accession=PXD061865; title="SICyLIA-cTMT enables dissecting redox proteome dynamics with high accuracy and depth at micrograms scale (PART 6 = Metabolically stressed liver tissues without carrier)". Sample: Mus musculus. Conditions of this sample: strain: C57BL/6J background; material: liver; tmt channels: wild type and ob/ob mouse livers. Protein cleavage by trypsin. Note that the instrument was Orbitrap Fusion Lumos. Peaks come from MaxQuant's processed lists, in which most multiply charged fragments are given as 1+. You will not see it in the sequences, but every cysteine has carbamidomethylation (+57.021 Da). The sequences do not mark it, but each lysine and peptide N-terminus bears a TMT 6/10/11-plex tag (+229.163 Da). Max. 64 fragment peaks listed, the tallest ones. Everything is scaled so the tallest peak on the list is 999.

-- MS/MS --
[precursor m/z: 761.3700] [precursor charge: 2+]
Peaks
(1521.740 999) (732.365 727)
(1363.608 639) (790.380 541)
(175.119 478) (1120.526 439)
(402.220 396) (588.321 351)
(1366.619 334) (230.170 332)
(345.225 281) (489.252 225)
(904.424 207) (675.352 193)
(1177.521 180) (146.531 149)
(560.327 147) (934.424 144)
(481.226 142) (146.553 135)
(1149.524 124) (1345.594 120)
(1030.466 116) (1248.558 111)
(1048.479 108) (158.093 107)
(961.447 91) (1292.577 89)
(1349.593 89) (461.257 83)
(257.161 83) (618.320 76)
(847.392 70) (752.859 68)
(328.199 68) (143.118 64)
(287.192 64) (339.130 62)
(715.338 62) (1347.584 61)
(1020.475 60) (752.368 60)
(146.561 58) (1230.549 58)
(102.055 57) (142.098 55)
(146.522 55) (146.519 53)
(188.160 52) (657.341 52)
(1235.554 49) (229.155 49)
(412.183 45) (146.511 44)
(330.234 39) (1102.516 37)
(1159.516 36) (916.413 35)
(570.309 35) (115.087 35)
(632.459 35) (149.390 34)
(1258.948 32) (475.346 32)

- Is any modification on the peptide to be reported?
  Nope.

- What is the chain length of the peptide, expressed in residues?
  It contains 13 residues.

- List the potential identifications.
  GDSVSDNGSEAVR, probability 0.99

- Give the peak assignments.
  imm(E) at 102.06, y1-NH3 at 158.09, y1 at 175.12, intact tag at 230.17, y2-NH3 at 257.16, b1 at 287.19, y3-NH3 at 328.20, y3 at 345.23, b2 at 402.22, a3 at 461.26, b3 at 489.25, a4 at 560.33, b4-H2O at 570.31, b4 at 588.32, y6 at 618.32, b5-H2O at 657.34, b5 at 675.35, y7-NH3 at 715.34, y7 at 732.37, p-H2O(2+) at 752.37, p-NH3(2+) at 752.86, b6 at 790.38, y8 at 847.39, b7 at 904.42, y9-H2O at 916.41, y9 at 934.42, b8 at 961.45, a9 at 1020.48, b9-H2O at 1030.47, b9 at 1048.48, y11-H2O at 1102.52, y11 at 1120.53, a10 at 1149.52, b10-H2O at 1159.52, b10 at 1177.52, b11-H2O at 1230.55, y12 at 1235.55, b11 at 1248.56, p at 1521.74

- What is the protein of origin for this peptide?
  Programmed cell death protein 4 (Pdcd4, Q61823), residues 74 to 86.